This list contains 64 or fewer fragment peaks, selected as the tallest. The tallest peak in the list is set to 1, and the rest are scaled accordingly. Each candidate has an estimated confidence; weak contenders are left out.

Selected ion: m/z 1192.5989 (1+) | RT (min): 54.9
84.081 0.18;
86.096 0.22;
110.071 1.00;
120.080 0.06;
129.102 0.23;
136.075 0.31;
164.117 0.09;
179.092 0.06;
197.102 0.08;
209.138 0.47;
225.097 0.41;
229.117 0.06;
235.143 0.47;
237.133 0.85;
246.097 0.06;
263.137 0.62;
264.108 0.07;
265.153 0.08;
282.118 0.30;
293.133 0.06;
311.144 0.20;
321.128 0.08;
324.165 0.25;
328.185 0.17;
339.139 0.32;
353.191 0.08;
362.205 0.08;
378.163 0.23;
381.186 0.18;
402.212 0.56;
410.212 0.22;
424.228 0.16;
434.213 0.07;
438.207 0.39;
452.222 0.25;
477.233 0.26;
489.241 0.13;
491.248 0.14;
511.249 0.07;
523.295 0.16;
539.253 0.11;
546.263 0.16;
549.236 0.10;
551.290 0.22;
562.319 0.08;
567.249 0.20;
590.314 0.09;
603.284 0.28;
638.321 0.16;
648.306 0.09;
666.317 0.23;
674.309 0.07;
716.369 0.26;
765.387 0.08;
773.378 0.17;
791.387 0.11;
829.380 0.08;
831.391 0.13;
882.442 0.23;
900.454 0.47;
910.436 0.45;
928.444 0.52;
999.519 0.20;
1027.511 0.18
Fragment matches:
86.10: imm. L/I
110.07: imm. H
120.08: imm. F
136.08: imm. Y
197.10: internal-SH-CO
209.14: internal-HV-CO
225.10: internal-SH
229.12: internal-DL
235.14: a(2)
237.13: internal-HV
263.14: b(2)
264.11: internal-GSH-H2O
265.15: y(2)
282.12: internal-GSH
324.17: internal-SHV
328.19: internal-VDL
339.14: internal-GGSH
362.21: b(3)
378.16: internal-YVD
381.19: internal-GSHV
402.21: y(3)
477.23: b(4)
489.24: y(4)
491.25: internal-YVDL
546.26: y(5)
562.32: a(5)
590.31: b(5)
603.28: y(6)
716.37: y(7)
773.38: b(8)-H2O
791.39: b(8)
831.39: y(8)
900.45: a(9)
910.44: b(9)-H2O
928.44: b(9)
999.52: a(10)
1027.51: b(10)
Call: VYVDLGGSHVF - 0.99
Modified residues: none
Matched intensity: 73%
Bonds covered: 9 of 10
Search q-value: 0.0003
Protein match: Ribosome biogenesis protein BMS1 homolog (BMS1, Q14692)
Position in protein: 352-362

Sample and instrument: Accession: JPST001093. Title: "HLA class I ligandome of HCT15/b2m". The biological source of the sample is Homo sapiens. Immunopeptidomics study profiling the HLA class I ligandome (peptides presented by HLA class I) of the colorectal cancer cell line HCT15 carrying beta-2-microglobulin (HCT15/b2m). HLA class I complexes were immunoprecipitated with the W6/32 antibody and the eluted peptides analysed by LC-MS/MS; a single run is deposited. The spectra come from peptides that were not subjected to protease digestion. The measurements were made on Q Exactive.